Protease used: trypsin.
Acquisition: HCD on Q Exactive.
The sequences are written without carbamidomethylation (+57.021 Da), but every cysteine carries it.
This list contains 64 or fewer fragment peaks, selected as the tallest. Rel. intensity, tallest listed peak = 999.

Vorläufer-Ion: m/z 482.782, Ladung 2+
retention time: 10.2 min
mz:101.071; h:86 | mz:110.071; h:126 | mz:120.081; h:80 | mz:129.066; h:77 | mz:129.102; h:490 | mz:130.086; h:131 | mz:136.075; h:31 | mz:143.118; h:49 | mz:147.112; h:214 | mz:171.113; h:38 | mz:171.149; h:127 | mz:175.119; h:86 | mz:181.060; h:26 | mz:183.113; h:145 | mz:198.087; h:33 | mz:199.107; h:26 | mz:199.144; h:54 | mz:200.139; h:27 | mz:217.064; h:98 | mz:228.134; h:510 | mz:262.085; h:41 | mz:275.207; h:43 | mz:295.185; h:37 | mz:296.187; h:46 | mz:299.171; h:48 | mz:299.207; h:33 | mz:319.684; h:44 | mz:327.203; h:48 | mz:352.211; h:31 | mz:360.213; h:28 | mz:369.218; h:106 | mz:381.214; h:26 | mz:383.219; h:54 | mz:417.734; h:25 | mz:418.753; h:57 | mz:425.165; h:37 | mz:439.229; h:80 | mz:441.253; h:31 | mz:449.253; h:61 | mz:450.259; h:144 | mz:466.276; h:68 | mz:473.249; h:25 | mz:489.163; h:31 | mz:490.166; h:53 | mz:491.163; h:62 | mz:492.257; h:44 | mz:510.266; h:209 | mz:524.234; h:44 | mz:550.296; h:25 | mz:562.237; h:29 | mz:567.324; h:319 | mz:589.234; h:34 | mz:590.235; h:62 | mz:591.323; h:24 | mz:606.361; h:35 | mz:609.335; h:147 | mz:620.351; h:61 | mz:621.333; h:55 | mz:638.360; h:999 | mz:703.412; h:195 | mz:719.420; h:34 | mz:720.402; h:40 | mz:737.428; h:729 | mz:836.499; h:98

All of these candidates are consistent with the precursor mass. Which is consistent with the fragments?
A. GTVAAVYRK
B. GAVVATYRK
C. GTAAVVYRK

Option: B; peptide: GAVVATYRK.

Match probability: 0.99
Peak annotations:
101.071: a(2)
129.066: b(2)
129.102: y(1)-H2O
130.086: y(1)-NH3
136.075: imm. Y
143.118: internal AV-CO
147.112: y(1)
171.113: internal AV
171.149: internal VV-CO
199.144: internal VV
200.139: a(3)
228.134: b(3)
299.207: a(4)
319.684: y(5)++
327.203: b(4)
360.213: y(6)-H2O++
369.218: y(6)++
418.753: y(7)++
449.253: y(3)-NH3
466.276: y(3)
492.257: internal ATYR
550.296: y(4)-NH3
567.324: y(4)
620.351: y(5)-H2O
621.333: y(5)-NH3
638.360: y(5)
719.420: y(6)-H2O
720.402: y(6)-NH3
737.428: y(6)
836.499: y(7)